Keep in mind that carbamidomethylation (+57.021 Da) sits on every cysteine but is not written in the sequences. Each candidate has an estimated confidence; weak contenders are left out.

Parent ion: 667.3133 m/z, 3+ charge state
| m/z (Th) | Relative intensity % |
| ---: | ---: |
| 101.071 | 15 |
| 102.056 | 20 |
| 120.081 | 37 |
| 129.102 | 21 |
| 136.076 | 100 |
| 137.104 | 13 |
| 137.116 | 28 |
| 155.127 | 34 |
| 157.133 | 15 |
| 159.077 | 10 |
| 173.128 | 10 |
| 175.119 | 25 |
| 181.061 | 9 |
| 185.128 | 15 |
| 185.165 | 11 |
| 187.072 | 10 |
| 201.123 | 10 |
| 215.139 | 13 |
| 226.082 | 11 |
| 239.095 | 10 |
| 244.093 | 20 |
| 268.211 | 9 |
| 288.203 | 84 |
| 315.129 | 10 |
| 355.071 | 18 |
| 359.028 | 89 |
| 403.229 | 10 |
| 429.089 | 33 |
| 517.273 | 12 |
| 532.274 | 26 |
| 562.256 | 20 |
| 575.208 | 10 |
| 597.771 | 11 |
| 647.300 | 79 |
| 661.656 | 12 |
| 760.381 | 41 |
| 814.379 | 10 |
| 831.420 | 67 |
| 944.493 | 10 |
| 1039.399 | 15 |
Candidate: QDAYDGKDYIALN(+0.98)EDLR (confidence 99%)
Mods: deamidation on N13
Source protein: HLA class I histocompatibility antigen, A alpha chain (HLA-A, P04439)
Protein positions: 139-155
Residues the ladder does not order: Q1-D2, Y4-Y9
Ions assigned:
136.076 → imm Y
288.203 → y2
647.300 → y5
831.420 → y7
760.381 → y6
532.274 → y4
175.119 → y1
102.056 → imm E
244.093 → b2
185.128 → int IA
101.071 → a1
1039.399 → b9-17
157.133 → int IA-28
226.082 → b2-18
187.072 → int DA
575.208 → b5-18
403.229 → y3
944.493 → y8
315.129 → b3
159.077 → int DA-28

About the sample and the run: The sample was sourced from Homo sapiens. Proteins were digested with trypsin. Ion dissociation was performed by HCD.